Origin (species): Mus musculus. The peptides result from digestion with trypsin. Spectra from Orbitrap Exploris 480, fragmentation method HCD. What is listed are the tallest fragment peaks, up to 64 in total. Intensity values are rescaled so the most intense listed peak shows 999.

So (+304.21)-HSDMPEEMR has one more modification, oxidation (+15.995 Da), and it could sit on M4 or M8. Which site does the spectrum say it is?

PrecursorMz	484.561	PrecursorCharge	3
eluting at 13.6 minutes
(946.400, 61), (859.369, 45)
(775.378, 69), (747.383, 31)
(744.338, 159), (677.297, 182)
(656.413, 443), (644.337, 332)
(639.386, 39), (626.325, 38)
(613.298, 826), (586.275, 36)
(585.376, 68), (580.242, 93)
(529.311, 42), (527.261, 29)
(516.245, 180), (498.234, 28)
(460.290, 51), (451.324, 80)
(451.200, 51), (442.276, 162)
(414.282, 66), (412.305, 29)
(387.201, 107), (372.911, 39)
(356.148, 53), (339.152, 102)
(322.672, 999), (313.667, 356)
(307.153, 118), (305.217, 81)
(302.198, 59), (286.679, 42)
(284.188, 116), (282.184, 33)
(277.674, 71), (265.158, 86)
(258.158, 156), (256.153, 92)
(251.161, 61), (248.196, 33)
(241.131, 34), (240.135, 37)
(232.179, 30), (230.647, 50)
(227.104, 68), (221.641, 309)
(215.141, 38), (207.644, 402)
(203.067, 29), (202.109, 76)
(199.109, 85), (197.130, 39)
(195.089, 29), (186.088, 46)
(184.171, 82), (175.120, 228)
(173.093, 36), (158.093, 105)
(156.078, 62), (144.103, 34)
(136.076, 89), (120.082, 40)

The modification resides on M8; written in full, (+304.21)-HSDMPEEM(+15.99)R. y5^2 at 339.152, y4 at 580.242 and y5 at 677.297 will fit M8 but will not fit M4.

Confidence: 0.99
Assigned peaks: 175.120 = y1, 451.200 = y3, 580.242 = y4, 677.297 = y5, 339.152 = y5^2, 442.276 = b1, 221.641 = b1^2, 529.311 = b2, 265.158 = b2^2, 644.337 = b3, 322.672 = b3^2, 775.378 = b4, 158.093 = y1-NH3, 258.158 = y2-CH4SO, 387.201 = y3-CH4SO, 516.245 = y4-CH4SO, 613.298 = y5-CH4SO, 307.153 = y5-CH4SO^2, 744.338 = y6-CH4SO, 859.369 = y7-CH4SO, 946.400 = y8-CH4SO, 256.153 = b2-H2O^2, 626.325 = b3-H2O, 313.667 = b3-H2O^2, 414.282 = a1, 747.383 = a4, 199.109 = internal PE-CO, 203.067 = internal SD, 227.104 = internal PE, 356.148 = internal PEE, 305.217 = whole tag